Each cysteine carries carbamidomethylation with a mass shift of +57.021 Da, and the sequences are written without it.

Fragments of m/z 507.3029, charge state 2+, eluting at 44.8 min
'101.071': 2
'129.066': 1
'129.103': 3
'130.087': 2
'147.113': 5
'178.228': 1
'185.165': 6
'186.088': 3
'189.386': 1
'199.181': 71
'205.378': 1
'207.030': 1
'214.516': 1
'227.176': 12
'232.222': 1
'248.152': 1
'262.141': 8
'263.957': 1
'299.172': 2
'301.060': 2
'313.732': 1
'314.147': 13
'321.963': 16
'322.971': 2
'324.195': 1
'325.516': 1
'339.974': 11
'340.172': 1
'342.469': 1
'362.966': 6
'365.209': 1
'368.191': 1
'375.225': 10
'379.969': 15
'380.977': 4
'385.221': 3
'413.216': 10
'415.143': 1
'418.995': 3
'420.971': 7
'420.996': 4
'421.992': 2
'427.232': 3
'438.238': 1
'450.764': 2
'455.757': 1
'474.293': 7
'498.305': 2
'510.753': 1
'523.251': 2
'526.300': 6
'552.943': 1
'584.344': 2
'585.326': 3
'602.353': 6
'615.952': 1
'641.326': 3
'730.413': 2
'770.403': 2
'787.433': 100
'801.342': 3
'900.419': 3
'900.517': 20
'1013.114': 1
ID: ILGQQVLDK, 50%; IIGQQVLDK, 50%
The sequence fits with Ile and with Leu.
Neutral mass: 1012.591 Da
Fragment matches, assuming the first: {"y1": 147.113, "y2": 262.141, "y3": 375.225, "y4": 474.293, "y5": 602.353, "y6": 730.413, "y7": 787.433, "y8": 900.517, "y8²⁺": 450.764, "b2": 227.176, "y1-H2O": 129.103, "y1-NH3": 130.087, "y5-H2O": 584.344, "y5-NH3": 585.326, "y7-NH3": 770.403, "a2": 199.181, "int GQ": 186.088, "int LGQ": 299.172, "int GQQ": 314.147, "int GQQV": 413.216, "int LGQQ": 427.232, "immonium Q": 101.071}

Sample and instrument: The sample was sourced from Plasmodium berghei ANKA. Experimental condition: strain: ANKA. The proteins had been digested by trypsin. Instrument: Orbitrap Fusion Lumos.